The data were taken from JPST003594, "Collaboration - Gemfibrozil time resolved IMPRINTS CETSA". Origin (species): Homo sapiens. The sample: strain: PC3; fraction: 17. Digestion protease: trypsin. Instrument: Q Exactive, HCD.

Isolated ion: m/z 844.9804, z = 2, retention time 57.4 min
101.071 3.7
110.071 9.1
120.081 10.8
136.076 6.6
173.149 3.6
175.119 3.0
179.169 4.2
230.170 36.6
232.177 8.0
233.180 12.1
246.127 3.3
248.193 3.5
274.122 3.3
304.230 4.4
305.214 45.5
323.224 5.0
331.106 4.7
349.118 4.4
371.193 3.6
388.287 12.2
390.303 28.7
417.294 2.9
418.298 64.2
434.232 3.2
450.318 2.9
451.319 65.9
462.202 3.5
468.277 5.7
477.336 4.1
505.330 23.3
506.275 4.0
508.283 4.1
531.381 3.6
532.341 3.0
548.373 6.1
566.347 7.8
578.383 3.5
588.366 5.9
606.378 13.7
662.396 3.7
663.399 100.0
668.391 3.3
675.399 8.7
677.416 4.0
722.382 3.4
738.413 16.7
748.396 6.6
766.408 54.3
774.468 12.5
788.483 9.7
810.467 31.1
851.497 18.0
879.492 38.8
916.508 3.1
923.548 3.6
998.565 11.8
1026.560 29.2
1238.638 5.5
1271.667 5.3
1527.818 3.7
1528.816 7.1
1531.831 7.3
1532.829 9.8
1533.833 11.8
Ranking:
  [TMTpro]-LSTC[Carbamidomethyl]IFPDK[TMTpro]	99%
Modifications: a TMTpro tag on the N-terminus, carbamidomethylation on C4 and a TMTpro tag on K9 | Elemental formula: C64[13C]14H127N13[15N]4O21S | Monoisotopic mass: 1687.9464 Da | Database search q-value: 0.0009 | Protein: GDP-L-fucose synthase (GFUS, Q13630) | Protein's organism: Homo sapiens | Observed mass: 1687.946 Da | Termini: one end was not made by the enzyme | Order not fixed by the main ion series: none
Explained peaks:
mz,ion
451.319,y1
566.347,y2
663.399,y3
810.467,y4
923.548,y5
1271.667,y8
418.298,b1
505.330,b2
606.378,b3
766.408,b4
879.492,b5
1026.560,b6
1238.638,b8
588.366,b3-H2O
748.396,b4-H2O
390.303,a1
477.336,a2
578.383,a3
738.413,a4
851.497,a5
998.565,a6
246.127,internal C[Carbamidomethyl]I-CO
274.122,internal C[Carbamidomethyl]I
331.106,internal STC[Carbamidomethyl]-H2O
349.118,internal STC[Carbamidomethyl]
462.202,internal STC[Carbamidomethyl]I
120.081,Imm-F
305.214,tag ion